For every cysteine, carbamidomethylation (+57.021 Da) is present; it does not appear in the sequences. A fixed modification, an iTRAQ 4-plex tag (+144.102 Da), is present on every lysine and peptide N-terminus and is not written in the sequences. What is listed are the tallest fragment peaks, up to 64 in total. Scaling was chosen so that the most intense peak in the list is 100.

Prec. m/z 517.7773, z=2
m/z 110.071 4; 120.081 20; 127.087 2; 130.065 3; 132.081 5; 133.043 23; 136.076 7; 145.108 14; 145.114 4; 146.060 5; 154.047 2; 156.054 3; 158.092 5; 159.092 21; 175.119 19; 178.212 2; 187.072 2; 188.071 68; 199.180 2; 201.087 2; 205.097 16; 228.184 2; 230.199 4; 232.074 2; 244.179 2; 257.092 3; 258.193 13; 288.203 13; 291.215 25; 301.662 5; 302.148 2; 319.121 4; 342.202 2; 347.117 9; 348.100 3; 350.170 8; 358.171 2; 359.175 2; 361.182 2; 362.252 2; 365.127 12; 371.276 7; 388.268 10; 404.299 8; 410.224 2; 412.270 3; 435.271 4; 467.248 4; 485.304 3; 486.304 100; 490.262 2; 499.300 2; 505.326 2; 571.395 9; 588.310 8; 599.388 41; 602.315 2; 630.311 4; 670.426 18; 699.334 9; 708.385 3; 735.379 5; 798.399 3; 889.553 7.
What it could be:
  ILDIACW [99%]
Theoretical neutral mass: 1033.5388 Da; Error: +1.2 ppm; Bonds covered: 6 of 6; Species: Mus musculus; Cleavage: one end was not made by the enzyme
Annotation: y1 at 205.097, y2 at 365.127, b1 at 258.193, b2 at 371.276, b3 at 486.304, b4 at 599.388, b5 at 670.426, y2-H2O at 347.117, a1 at 230.199, a4 at 571.395, int. LDI at 342.202, immonium C(cam) at 133.043, immonium W at 159.092, whole tag at 145.108

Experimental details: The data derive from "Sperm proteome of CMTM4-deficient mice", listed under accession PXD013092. Source species: Mus musculus. Conditions of this sample: material: sperm; itraq mix: Cmtm4 knockout and wild type. The proteins had been digested by trypsin. MS/MS acquired on Q Exactive.